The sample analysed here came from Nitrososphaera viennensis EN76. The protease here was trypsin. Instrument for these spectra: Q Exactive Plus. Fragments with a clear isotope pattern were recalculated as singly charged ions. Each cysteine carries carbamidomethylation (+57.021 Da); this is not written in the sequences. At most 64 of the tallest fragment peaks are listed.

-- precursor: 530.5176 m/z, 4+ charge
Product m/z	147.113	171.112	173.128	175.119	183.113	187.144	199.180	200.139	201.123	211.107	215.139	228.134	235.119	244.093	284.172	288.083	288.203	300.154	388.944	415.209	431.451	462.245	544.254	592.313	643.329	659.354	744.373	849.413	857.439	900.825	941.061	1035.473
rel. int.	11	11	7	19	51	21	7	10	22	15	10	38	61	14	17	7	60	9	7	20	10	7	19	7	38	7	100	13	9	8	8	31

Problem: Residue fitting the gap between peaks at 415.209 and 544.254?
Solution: The gap equals 129.045 and corresponds to glutamate (E), which has a residue mass of 129.043.

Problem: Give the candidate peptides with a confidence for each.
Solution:
1) LNPHITIDDGADLTVEMHK [99%]

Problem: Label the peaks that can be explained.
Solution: 147.11 (y1), 173.13 (int(TV-CO)), 183.11 (int(TV-H2O)), 187.14 (int(IT-CO)), 200.14 (a2), 201.12 (int(TV)), 211.11 (b2-NH3), 215.14 (int(IT)), 228.13 (b2), 235.12 (int(PH)), 244.09 (int(DGA)), 284.17 (y2), 288.08 (int(DDG)), 300.15 (int(ADL)), 415.21 (y3), 462.25 (b4), 544.25 (y4), 643.33 (y5), 659.35 (b6-NH3), 744.37 (y6)

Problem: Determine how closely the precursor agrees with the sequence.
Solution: Compared with the calculated m/z (530.5177), the error amounts to -0.1 ppm.

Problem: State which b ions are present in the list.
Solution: b2 and b4.